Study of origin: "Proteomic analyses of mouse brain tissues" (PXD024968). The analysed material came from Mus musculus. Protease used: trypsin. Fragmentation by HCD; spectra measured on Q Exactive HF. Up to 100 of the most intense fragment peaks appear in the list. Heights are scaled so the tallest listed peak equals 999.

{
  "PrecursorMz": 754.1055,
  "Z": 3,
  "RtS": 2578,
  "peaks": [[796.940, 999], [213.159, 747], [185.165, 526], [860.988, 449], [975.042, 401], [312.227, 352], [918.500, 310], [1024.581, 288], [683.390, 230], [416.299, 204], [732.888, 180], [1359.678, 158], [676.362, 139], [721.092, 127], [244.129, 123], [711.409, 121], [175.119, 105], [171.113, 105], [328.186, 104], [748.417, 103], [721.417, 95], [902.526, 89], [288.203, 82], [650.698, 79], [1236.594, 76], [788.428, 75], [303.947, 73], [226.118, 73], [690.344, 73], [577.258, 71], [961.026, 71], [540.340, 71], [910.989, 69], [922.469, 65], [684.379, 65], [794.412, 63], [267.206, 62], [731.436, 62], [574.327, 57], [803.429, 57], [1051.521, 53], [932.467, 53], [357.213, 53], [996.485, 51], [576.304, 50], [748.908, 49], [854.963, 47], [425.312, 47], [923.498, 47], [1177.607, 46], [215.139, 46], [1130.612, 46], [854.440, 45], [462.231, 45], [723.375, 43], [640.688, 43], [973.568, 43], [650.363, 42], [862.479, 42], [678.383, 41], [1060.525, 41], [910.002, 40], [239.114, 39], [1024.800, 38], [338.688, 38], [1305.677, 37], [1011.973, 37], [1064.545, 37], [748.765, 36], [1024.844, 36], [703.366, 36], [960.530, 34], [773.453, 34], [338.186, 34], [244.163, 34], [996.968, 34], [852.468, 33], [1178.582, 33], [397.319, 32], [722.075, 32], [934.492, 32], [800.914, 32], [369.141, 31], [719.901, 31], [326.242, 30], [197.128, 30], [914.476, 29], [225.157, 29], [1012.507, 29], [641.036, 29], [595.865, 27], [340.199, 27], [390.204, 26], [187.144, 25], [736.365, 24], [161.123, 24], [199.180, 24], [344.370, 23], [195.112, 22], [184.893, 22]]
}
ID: VLVLDKPGPPRDLEVSEIRK
Estimated confidence: secure
Runners-up: none found
Modifications: none
Formula: C101H174N28O30
Theoretical neutral mass: 2259.2951 Da
Mass error: -0.2 ppm
Share of listed intensity explained: 59%
Bond coverage: 10 of 19
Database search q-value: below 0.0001
From protein: Titin (Ttn, A2ASS6)
Measured neutral mass: 2259.295 Da
Order not shown by the fragments: V1-L2, P9-D12, L13-E14, V15-E17, I18-K20
Annotation:
185.165	a2
195.112	internal PP
213.159	b2
244.129	internal DK
312.227	b3
326.242	internal LVL
328.186	internal VLD
357.213	internal LDK
397.319	a4
416.299	y3
425.312	b4
540.340	b5
650.363	y17 3+
650.698	y17 3+ M+1
683.390	y18 3+
719.901	y12 2+
731.436	y6
748.417	y13 2+
788.428	y14-NH3 2+
796.940	y14 2+
852.468	y15-NH3 2+
860.988	y15 2+
902.526	b9-NH3
918.500	y16 2+
973.568	y8
975.042	y17 2+
1024.581	y18 2+